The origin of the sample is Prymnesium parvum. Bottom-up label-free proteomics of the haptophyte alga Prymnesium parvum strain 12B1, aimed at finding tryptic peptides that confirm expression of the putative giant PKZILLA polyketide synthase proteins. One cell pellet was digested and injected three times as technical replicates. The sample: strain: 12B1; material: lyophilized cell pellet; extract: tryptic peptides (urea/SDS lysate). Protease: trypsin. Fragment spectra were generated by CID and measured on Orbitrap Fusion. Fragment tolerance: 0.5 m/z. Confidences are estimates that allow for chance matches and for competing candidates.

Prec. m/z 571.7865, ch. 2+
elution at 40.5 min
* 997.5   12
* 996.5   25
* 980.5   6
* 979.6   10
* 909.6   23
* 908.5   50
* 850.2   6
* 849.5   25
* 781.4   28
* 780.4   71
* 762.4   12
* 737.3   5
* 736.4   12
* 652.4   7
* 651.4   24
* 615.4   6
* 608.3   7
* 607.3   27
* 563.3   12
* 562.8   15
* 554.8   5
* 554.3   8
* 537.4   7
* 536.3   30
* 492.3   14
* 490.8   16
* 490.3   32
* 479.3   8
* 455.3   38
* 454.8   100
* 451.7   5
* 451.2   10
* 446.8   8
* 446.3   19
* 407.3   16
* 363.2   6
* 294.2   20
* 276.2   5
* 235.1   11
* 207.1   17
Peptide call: YAKEDEIFK 50%; alternatively YAKEDELFK 50%
Observed mass: 1141.558 Da
Explained peaks (best match): [(454.8, "y7 2+"), (780.4, "y6"), (908.5, "y7"), (490.3, "y8 2+"), (536.3, "y4"), (781.4, "y6 isotope"), (607.3, "b5"), (996.5, "b8"), (849.5, "b7"), (651.4, "y5"), (909.6, "y7 isotope"), (294.2, "y2"), (207.1, "a2"), (407.3, "y3"), (562.8, "parent-H2O 2+"), (492.3, "b4"), (762.4, "y6-H2O"), (997.5, "b8 isotope"), (736.4, "b6"), (235.1, "b2"), (979.6, "y8"), (537.4, "y4 isotope"), (608.3, "b5 isotope"), (652.4, "y5 isotope"), (980.5, "y8 isotope"), (363.2, "b3"), (276.2, "y2-H2O"), (737.3, "b6 isotope")]